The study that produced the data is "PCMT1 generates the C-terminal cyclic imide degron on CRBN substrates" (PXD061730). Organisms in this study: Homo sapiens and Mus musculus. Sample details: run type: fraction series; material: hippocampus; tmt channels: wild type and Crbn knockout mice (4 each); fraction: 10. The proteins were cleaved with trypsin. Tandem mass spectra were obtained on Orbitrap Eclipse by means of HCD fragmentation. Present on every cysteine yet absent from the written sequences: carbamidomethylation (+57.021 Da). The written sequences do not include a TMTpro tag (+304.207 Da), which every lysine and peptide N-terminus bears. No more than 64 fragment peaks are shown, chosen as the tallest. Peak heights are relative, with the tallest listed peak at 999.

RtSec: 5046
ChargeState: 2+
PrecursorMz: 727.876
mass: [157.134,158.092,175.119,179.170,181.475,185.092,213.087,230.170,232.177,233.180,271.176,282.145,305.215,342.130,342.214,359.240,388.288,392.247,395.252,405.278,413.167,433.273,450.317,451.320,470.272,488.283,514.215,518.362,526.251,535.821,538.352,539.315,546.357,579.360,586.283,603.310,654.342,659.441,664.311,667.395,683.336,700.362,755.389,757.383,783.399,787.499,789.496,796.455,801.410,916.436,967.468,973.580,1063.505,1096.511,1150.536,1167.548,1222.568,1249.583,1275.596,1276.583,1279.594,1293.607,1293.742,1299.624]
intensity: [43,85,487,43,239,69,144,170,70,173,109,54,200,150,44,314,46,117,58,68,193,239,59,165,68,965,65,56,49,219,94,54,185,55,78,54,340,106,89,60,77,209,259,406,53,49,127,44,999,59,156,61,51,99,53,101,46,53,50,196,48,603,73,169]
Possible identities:
1. SFDTPDEAIR (99%)
Mods: only the fixed ones | Chemical formula: C57[13C]7H100N14[15N]2O22 | Backbone bonds with an ion: 9 of 9 | Source protein: 4-aminobutyrate aminotransferase, mitochondrial (Abat, P61922) | Protein positions: 441-450 | Measured neutral mass: 1453.737 Da | Specificity: one end was not made by the enzyme
Annotated peaks:
| m/z | ion |
|---|---|
| 158.092 | y1-NH3 |
| 175.119 | y1 |
| 185.092 | int. PD-CO |
| 213.087 | int. PD |
| 271.176 | y2-NH3 |
| 305.215 | cleaved tag |
| 342.130 | int. PDE |
| 342.214 | y3-NH3 |
| 359.240 | y3 |
| 392.247 | b1 |
| 413.167 | int. PDEA |
| 470.272 | y4-H2O |
| 488.283 | y4 |
| 526.251 | int. PDEAI |
| 539.315 | b2 |
| 586.283 | y5-NH3 |
| 603.310 | y5 |
| 654.342 | b3 |
| 683.336 | y6-NH3 |
| 700.362 | y6 |
| 755.389 | b4 |
| 783.399 | y7-H2O |
| 801.410 | y7 |
| 916.436 | y8 |
| 967.468 | b6 |
| 1063.505 | y9 |
| 1096.511 | b7 |
| 1167.548 | b8 |